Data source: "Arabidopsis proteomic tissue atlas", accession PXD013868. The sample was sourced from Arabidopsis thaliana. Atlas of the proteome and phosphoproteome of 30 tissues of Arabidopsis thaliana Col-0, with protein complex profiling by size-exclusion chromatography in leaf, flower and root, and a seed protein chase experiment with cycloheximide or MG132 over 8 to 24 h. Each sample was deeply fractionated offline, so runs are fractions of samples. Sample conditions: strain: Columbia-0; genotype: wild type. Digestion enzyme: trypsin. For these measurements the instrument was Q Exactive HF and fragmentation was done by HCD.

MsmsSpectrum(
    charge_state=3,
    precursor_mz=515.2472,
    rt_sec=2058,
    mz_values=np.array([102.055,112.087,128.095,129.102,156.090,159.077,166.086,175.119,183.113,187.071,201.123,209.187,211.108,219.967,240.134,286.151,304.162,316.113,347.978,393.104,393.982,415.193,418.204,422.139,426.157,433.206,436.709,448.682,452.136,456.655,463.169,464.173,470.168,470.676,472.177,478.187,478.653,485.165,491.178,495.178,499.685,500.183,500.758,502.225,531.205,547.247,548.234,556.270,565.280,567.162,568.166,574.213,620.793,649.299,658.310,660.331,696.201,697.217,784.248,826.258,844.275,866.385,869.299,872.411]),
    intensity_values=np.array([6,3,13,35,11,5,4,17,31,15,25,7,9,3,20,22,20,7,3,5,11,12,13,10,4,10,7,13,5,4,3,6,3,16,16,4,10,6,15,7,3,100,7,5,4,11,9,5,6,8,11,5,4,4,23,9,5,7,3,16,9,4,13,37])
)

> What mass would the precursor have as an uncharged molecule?
M = (m/z − 1.00728) × 3 = 1542.720 Da.

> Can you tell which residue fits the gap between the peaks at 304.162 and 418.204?
That is a gap of 114.042, so it matches asparagine (N) (residue mass 114.043).

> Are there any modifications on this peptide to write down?
None.

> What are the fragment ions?
y1 (175.119), y2 (304.162), y3 (418.204), y4 (547.247), y5 (660.331), y7 (872.411), y7^2 (436.709), y8^2 (500.758), y9^2 (565.280), y11^2 (658.310), b11^2 (620.793), y2-H2O (286.151), y9-H2O^2 (556.270), y11-H2O^2 (649.299), b2-H2O (211.108), b8-H2O (866.385), a1 (102.055), a2 (201.123), int(GEE) (316.113), immonium R-NH3 (112.087)

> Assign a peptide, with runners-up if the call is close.
EVGEEKPDLENER
ID confidence: secure